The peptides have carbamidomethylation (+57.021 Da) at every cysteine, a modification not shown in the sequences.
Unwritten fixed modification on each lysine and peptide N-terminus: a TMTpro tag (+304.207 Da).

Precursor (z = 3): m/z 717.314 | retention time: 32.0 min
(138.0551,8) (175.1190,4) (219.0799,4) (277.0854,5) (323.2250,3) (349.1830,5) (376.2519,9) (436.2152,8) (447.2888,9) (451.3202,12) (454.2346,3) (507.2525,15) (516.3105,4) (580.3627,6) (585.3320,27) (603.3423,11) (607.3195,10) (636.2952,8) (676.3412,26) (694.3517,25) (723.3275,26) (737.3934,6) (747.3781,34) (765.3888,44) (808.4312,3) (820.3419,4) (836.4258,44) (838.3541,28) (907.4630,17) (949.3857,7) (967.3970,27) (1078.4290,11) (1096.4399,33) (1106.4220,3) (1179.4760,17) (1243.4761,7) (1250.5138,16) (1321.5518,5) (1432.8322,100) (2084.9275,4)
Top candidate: AACSAAAM(ox)EEDSEASSSR - 0.99
Chemical formula: C76[13C]7H137N23[15N]2O37S2
Calculated monoisotopic mass: 2148.9224 Da
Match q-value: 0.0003
From protein: Ubiquitin-protein ligase E3A (Ube3a, A0ABK0L068)
Neutral mass: 2148.920 Da
Assignments: 175.1190 = y1; 349.1830 = y3; 436.2152 = y4; 507.2525 = y5; 636.2952 = y6; 723.3275 = y7; 838.3541 = y8; 967.3970 = y9; 1096.4399 = y10; 1243.4761 = y11; 376.2519 = b1; 447.2888 = b2; 607.3195 = b3; 694.3517 = b4; 765.3888 = b5; 836.4258 = b6; 907.4630 = b7; 820.3419 = y8-H2O; 949.3857 = y9-H2O; 1078.4290 = y10-H2O; 1179.4760 = y11-CH4SO; 1250.5138 = y12-CH4SO; 1321.5518 = y13-CH4SO; 676.3412 = b4-H2O; 747.3781 = b5-H2O; 737.3934 = a5; 808.4312 = a6; 219.0799 = internal AM(ox); 277.0854 = internal M(ox)E

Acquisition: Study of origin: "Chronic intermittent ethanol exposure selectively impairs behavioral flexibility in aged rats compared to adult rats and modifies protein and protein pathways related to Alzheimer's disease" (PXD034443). The specimen is from Rattus norvegicus. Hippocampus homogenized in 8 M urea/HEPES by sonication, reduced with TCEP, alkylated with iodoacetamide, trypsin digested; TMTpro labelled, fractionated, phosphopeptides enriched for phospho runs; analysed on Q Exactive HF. Sample details: material: hippocampus; time: young adult (8 weeks old at start); tmt mix: ethanol gavage and water gavage rats; fraction: 4. Enzyme: trypsin. Spectra were acquired on Q Exactive HF.